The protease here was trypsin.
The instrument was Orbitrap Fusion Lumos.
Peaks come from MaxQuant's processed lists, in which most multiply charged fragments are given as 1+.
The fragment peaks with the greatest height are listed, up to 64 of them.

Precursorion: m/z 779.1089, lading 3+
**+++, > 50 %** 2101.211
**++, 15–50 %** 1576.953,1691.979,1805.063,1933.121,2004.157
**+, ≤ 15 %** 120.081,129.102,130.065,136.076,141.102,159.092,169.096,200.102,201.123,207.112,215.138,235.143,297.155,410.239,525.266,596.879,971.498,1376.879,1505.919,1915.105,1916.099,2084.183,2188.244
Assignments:
* 1505.919 = y13
* 1576.953 = y14
* 1691.979 = y15
* 1805.063 = y16
* 1933.121 = y17
* 2004.157 = y18
* 2101.211 = y19
* 2188.244 = y20
* 235.143 = y4-NH3 2+
* 1915.105 = y17-H2O
* 1916.099 = y17-NH3
* 2084.183 = y19-NH3
* 207.112 = a2
* 141.102 = int PA-CO
* 169.096 = int PA
* 200.102 = int AQ
* 215.138 = int LT
* 297.155 = int PAQ
* 410.239 = int PAQL
* 525.266 = int PAQLD
* 120.081 = imm. F
Ranked matches: {"FSPAQLDAQALIDLLRPLTPR": "90%"}
Chemical formula: C106H175N29O30
Theoretical neutral mass: 2334.3060 Da
Mass error: -0.5 ppm
Bond coverage: 8 of 20
Precursor neutral mass: 2334.305 Da